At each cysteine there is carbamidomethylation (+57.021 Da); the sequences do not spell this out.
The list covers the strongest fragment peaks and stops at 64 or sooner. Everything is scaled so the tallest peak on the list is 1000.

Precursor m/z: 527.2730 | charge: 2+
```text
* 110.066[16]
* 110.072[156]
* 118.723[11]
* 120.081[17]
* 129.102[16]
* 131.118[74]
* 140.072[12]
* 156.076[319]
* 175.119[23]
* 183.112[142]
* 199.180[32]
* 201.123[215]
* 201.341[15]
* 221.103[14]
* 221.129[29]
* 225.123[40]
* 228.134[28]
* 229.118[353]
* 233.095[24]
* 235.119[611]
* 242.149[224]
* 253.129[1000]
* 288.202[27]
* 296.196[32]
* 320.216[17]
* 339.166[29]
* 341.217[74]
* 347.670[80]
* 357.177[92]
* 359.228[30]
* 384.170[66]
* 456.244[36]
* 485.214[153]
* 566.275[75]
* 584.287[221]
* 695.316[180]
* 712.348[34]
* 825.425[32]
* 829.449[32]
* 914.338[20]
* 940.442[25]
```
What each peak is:
- y1, 156.076
- y2, 253.129
- y3, 384.170
- y4, 485.214
- y5, 584.287
- y6, 712.348
- y7, 825.425
- y8, 940.442
- b2, 229.118
- y2-H2O, 235.119
- y5-H2O, 566.275
- y6-NH3, 695.316
- y6-H2O 2+, 347.670
- a2, 201.123
- int. QV, 228.134
- int. TM, 233.095
- int. LQ, 242.149
- int. LQV, 341.217
- int. DLQ, 357.177
- int. DLQV, 456.244
- immonium H, 110.072
Candidates:
#1 IDLQVTMPH (0.99)
Elemental formula: C46H76N12O14S
Monoisotopic mass: 1052.5325 Da
Share of listed intensity explained: 86%
Bonds covered: 8 of 8
Source protein: RWD domain-containing protein 2A (RWDD2A, Q9UIY3)
Protein positions: 70-78
Organism: Homo sapiens
Precursor neutral mass: 1052.531 Da
Residues whose order the peaks leave open: none

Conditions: Sample origin: Homo sapiens. Dissociation method: HCD.